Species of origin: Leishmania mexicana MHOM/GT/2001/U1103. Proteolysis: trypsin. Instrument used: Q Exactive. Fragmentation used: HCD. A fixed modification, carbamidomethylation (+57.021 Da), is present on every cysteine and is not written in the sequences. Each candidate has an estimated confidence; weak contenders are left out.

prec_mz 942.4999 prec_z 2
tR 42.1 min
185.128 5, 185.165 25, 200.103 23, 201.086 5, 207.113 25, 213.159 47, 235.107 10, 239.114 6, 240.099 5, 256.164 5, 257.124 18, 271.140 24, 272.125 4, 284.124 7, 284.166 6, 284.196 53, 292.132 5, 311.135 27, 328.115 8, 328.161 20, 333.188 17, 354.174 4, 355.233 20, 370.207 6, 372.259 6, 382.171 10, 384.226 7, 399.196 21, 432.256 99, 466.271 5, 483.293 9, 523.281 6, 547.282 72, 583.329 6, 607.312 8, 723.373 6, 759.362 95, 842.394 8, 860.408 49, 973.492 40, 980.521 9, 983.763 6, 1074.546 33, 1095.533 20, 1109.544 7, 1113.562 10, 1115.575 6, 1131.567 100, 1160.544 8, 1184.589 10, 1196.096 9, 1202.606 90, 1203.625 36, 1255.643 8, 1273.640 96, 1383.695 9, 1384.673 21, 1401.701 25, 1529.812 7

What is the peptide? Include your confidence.
1) VLAAQQAAGTLTPDDVASR [99%]

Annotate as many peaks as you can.
int. LA 185.128
a2 185.165
int. AQ 200.103
b2 213.159
int. LAA 256.164
int. QQ 257.124
int. AAQ 271.140
b3 284.196
int. PDD 328.115
int. AQQ 328.161
y3 333.188
b4 355.233
int. LAAQ 384.226
int. AAQQ 399.196
y4 432.256
b5-NH3 466.271
b5 483.293
y5 547.282
y7 759.362
y8-H2O 842.394
y8 860.408
y9 973.492
y10 1074.546
y11-H2O 1113.562
y11 1131.567
y12-H2O 1184.589
y12 1202.606
y13-H2O 1255.643
y13 1273.640
y14-H2O 1383.695
y14-NH3 1384.673
y14 1401.701

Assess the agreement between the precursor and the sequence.
Calc. m/z 942.4947, error +5.5 ppm.

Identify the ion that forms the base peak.
m/z 1131.567 corresponds to y11, i.e. the last 11 residues (GTLTPDDVASR), charge 1+.

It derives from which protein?
Cilia- and flagella-associated protein 61 N-terminal domain-containing protein (LMXM_26_0650, E9AY44), residues 1390 to 1408.

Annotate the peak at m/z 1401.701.
The annotation at m/z 1401.701 is y14, which stands for the last 14 residues (QAAGTLTPDDVASR), charge 1+.